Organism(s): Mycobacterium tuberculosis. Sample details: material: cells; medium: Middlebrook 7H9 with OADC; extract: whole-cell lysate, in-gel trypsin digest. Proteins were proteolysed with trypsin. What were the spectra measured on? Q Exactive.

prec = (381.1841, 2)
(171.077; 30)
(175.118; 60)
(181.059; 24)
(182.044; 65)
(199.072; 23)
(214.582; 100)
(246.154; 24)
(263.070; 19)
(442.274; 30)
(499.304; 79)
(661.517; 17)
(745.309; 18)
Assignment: DM[Oxidation]GPVAR
P(correct): 0.99
Mods: oxidation on M2 | Monoisotopic mass: 760.3538 Da | Precursor mass error: -0.2 ppm | Share of listed intensity explained: 48% | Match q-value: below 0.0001 | Protein match: Catalase-peroxidase (katG, P9WIE5) | Protein positions: 419-425 | Taxon: Mycobacterium tuberculosis | Order not fixed by the main ion series: D1-M2, P4-V5
Ions assigned:
175.118  y1
246.154  y2
442.274  y4
499.304  y5
263.070  b2
199.072  b2-CH4SO